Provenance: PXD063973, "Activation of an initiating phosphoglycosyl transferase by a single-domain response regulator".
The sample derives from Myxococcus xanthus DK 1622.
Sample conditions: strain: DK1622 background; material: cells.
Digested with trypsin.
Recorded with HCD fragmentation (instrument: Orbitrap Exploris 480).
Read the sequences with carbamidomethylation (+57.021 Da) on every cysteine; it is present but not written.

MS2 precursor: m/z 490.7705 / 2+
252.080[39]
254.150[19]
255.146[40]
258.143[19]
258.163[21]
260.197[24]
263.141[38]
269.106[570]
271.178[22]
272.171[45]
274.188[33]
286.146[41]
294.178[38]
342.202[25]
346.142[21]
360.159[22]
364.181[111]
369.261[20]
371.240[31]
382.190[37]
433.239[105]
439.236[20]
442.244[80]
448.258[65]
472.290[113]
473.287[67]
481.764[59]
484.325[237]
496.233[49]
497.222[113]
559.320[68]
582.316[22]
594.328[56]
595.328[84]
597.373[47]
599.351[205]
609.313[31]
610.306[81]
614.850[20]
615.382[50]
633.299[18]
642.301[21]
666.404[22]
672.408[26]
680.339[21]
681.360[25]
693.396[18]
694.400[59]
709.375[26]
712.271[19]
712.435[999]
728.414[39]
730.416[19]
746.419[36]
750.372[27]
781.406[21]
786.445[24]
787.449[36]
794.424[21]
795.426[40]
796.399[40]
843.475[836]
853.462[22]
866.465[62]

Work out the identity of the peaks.
y6 712.435 | y7 843.475 | b2 269.106 | y4 484.325 | y5 599.351 | b4 497.222 | b3-H2O 364.181 | b7^2 433.239 | b5 610.306 | p-H2O^2 481.764 | y2 272.171 | y2-NH3 255.146 | b3 382.190 | y3 371.240 | b6 709.375 | internal-LDL 342.202 | internal-MLD 360.159 | internal-LVR 369.261

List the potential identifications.
HMLDLVRP
Certainty: 99%

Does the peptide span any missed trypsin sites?
Missed cleavages: none.

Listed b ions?
b2, b3, b4, b5, b6 and b7.